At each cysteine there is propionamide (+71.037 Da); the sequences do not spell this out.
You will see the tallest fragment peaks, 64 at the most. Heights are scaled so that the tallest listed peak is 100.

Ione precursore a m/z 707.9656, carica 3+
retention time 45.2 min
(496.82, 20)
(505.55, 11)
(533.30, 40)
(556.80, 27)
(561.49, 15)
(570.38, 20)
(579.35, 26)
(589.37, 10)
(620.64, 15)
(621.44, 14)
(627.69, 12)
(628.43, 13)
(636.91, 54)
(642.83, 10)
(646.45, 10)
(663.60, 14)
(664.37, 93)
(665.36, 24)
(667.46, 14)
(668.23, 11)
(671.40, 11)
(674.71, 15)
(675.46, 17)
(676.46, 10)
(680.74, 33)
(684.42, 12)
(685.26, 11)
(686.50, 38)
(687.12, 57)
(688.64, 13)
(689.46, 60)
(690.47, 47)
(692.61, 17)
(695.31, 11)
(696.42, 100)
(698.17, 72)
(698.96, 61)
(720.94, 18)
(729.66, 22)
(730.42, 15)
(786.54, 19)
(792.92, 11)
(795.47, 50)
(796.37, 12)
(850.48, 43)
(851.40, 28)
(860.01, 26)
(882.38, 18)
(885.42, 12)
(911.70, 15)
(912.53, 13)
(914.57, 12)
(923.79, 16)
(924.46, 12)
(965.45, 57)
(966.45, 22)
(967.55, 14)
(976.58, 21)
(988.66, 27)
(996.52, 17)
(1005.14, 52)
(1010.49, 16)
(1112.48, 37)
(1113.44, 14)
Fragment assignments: y4 = 533.30 | y5 +M = 664.37 | y6 +W = 850.48 | y7 +D = 965.45 | y8 +M[Oxidation] = 1112.48 | y13^2 = 792.92 | y16^2 +ETH = 976.58 | y17^2 +G = 1005.14 | b9 = 882.38 | b10 +Q = 1010.49 | b11^2 +M[Oxidation] = 579.35 | b12^2 +D = 636.91 | b15^2 +WME = 860.01 | b17^2 +QE = 988.66 | b14^2 or b8 = 795.47 | y5 13C = 665.36 | y6 13C = 851.40 | y7 13C = 966.45 | y8 13C = 1113.44
Putative peptide: IGETHEGASQM[Oxidation]DWMEQEK, probability 99%
Modified residues: oxidation on M11
Precursor error: -1.4 ppm
Protein's organism: Clostridioides difficile
Stretches of unproven order: E3-H5, E6-S9, Q16-E17

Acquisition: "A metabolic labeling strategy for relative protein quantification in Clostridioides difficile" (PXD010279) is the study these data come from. The sample comes from Clostridioides difficile 630. Sample conditions: strain: 630Δerm; material: cells; extract: cytosolic protein fraction; medium: brain heart infusion (BHI) complex medium; time: late exponential phase; internal standard: 15N-labelled cells grown on 15N-CDCM. Protease for the digest: trypsin. Spectra from LTQ Orbitrap Velos, fragmentation method CID. Fragment m/z values are accurate only to about 0.5.